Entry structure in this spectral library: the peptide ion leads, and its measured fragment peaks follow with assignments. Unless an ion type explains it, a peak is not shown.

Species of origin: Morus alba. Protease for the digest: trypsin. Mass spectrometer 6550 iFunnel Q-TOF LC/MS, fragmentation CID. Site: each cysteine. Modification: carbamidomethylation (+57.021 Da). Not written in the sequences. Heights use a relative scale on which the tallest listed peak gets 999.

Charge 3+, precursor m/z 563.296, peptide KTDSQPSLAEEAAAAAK
70.065	292	imm. P
84.044	134	imm. E-H2O
86.097	999	imm. L/I
201.086	175	AE internal
360.221	137	y4
363.680	390	b7-H2O²⁺
372.675	273	b7²⁺
380.696	224	y8²⁺
407.204	83	y9-H2O²⁺
420.213	290	b8-H2O²⁺
431.258	115	y5
455.739	138	b9-H2O²⁺
472.754	147	y10²⁺
502.302	331	y6
529.266	107	b10²⁺
556.283	99	y12-NH3²⁺
557.277	277	prec-H2O³⁺
560.267	453	b5
631.340	580	y7
726.342	269	b7-H2O
744.358	149	b7
760.389	240	y8
831.417	200	y9
857.433	190	b8
944.493	88	y10
Match probability: 0.90